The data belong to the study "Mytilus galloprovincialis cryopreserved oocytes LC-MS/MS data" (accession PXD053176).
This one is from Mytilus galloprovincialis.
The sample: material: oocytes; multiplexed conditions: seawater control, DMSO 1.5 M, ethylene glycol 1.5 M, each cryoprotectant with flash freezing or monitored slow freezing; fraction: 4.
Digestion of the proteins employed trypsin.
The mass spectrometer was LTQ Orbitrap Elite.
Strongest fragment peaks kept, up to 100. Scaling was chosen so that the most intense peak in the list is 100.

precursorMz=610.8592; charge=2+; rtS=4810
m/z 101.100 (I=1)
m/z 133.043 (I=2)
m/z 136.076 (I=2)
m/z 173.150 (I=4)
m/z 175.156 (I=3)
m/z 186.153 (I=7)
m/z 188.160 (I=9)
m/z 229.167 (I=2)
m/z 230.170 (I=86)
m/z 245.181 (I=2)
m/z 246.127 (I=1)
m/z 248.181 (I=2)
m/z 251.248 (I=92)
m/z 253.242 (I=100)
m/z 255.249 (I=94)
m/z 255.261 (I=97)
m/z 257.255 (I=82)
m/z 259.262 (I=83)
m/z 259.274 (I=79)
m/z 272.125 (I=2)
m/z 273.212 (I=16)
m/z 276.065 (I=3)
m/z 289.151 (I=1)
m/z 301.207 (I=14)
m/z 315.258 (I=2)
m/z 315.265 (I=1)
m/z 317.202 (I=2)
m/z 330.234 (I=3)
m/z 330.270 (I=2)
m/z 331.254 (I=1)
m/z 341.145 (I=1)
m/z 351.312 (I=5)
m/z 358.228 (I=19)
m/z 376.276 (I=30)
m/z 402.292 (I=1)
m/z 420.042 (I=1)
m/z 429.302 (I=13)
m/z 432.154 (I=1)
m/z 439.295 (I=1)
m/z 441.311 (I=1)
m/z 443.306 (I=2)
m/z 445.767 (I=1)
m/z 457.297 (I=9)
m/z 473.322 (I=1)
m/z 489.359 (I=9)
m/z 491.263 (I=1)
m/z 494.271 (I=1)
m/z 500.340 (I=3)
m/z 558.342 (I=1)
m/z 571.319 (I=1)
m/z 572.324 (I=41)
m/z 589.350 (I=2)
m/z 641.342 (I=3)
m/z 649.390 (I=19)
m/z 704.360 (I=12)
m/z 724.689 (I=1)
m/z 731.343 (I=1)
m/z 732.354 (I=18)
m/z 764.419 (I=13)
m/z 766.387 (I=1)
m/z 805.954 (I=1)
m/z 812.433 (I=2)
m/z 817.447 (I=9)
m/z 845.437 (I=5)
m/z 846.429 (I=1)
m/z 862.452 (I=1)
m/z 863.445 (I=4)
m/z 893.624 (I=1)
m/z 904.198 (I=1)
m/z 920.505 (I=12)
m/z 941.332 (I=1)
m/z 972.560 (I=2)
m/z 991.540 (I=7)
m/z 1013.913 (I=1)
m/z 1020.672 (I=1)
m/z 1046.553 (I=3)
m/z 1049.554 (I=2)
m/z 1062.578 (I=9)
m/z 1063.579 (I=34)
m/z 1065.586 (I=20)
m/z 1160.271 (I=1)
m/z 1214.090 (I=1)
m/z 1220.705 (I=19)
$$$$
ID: [+229.1629]-AGVDC[+57.0215]IK[+229.1629] (confidence 99%)
Modified residues: a TMT 6/10/11-plex tag on the N-terminus, carbamidomethylation on C5 and a TMT 6/10/11-plex tag on K7; Chemical formula: C47[13C]8H95N11[15N]2O15S; Theoretical neutral mass: 1219.7000 Da; Mass error: +3.1 ppm; Explained intensity: 30%; Bond coverage: 6 of 6; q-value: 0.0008; Species: Mytilus galloprovincialis; Residues the ladder does not order: none
Marked peaks:
133.043  immonium C(cam)
230.170  whole tag
273.212  a1
301.207  b1
330.234  a2
358.228  b2
376.276  y1
429.302  a3
457.297  b3
489.359  y2
572.324  b4
649.390  y3
704.360  a5
732.354  b5
764.419  y4
817.447  a6
845.437  b6
920.505  y6
1220.705  parent